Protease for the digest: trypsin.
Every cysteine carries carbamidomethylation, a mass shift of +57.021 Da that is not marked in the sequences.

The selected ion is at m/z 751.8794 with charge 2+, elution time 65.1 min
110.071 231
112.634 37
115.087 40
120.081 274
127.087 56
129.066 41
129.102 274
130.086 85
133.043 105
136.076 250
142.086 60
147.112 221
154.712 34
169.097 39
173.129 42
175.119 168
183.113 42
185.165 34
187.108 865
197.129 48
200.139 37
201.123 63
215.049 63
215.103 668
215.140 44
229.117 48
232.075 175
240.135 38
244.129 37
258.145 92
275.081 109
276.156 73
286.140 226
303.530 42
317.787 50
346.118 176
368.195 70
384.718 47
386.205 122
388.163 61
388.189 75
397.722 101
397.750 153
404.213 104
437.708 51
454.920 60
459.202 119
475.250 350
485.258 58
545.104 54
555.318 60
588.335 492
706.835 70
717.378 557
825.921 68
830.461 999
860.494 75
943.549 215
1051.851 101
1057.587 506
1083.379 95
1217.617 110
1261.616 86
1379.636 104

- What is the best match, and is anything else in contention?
  DVACNLLELAQEK
Match probability: 0.99

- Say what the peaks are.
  {"129.102": "y1-H2O", "130.086": "y1-NH3", "133.043": "C(cam) immonium", "147.112": "y1", "187.108": "a2", "215.103": "b2", "232.075": "internal-AC", "258.145": "a3", "275.081": "internal-CN", "276.156": "y2", "286.140": "b3", "346.118": "internal-ACN", "386.205": "y3-H2O", "388.163": "internal-CNL", "404.213": "y3", "459.202": "internal-ACNL", "475.250": "y4", "588.335": "y5", "717.378": "y6", "830.461": "y7", "943.549": "y8", "1057.587": "y9", "1217.617": "y10"}

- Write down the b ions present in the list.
  b2 and b3.

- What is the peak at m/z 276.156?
  Ion y2 is the peak at m/z 276.156: the last 2 residues (EK), charge 1+.

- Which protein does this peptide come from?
  LGG (Q26536), residues 30 to 42 (shared; other genes: 1).